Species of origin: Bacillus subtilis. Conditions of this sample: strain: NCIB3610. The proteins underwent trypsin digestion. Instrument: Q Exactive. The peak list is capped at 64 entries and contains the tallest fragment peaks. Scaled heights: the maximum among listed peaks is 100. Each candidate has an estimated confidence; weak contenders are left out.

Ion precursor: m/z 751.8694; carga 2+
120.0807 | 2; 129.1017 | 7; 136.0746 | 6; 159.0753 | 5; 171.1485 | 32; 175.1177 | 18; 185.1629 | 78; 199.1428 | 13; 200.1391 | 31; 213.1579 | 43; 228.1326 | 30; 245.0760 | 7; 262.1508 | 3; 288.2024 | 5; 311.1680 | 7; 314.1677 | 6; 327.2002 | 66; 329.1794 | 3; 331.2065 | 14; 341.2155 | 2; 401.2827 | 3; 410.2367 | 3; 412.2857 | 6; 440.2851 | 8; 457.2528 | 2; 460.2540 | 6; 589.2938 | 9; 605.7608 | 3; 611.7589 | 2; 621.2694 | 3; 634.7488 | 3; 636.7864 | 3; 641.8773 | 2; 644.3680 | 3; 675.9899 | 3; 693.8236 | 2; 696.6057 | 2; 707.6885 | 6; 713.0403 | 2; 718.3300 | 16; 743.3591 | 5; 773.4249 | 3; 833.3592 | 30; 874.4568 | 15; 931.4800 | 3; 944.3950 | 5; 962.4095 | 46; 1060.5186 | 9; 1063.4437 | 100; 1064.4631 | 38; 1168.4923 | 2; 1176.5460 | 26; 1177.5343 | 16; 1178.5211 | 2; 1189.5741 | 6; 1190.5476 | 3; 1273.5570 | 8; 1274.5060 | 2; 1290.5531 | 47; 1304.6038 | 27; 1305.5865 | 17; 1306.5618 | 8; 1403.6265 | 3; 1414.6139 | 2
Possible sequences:
* VINLTEDEEEGVR 0.99
Mods: none; Formula: C62H103N17O26; Theoretical neutral mass: 1501.7260 Da; Precursor mass error: -1.2 ppm; Intensity explained: 69%; Cleavages seen: 10 of 12; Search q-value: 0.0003
Peak identities: 175.1177 -> y1, 185.1629 -> a2, 200.1391 -> internal IN-28, 213.1579 -> b2, 228.1326 -> internal IN, 245.0760 -> internal ED, 311.1680 -> internal NLT-18, 327.2002 -> b3, 329.1794 -> internal NLT, 331.2065 -> y3, 341.2155 -> internal INL, 440.2851 -> b4, 460.2540 -> y4, 589.2938 -> y5, 636.7864 -> y11-18(2+), 693.8236 -> y12-17(2+), 718.3300 -> y6, 743.3591 -> p-17(2+), 833.3592 -> y7, 944.3950 -> y8-18, 962.4095 -> y8, 1063.4437 -> y9, 1176.5460 -> y10, 1273.5570 -> y11-17, 1290.5531 -> y11